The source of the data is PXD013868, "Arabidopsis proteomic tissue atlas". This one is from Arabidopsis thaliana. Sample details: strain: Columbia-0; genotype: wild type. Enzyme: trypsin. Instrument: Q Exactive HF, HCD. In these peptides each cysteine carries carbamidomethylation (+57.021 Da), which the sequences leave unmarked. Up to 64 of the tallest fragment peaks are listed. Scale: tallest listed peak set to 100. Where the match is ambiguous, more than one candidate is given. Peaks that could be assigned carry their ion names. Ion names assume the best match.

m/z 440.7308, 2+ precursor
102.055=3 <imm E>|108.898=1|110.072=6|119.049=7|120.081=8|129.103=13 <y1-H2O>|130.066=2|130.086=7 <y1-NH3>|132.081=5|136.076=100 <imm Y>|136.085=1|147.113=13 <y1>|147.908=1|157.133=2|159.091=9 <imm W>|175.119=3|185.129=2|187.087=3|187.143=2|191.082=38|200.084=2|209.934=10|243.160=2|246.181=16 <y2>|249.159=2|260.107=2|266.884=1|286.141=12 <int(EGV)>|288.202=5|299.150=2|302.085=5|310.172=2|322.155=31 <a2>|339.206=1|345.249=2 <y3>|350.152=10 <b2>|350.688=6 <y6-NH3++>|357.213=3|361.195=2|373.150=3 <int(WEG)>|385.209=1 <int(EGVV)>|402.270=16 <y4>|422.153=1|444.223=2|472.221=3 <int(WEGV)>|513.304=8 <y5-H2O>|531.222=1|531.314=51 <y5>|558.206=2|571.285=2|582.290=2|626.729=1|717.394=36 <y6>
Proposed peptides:
* YWEGVVK: very strong
Modifications: none
Formula: C43H61N9O11
Monoisotopic mass: 879.4491 Da
Precursor error: -2.3 ppm
Matched intensity: 72%
Cleavages seen: 6 of 6
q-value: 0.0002
Precursor neutral mass: 879.447 Da
Order not fixed by the main ion series: none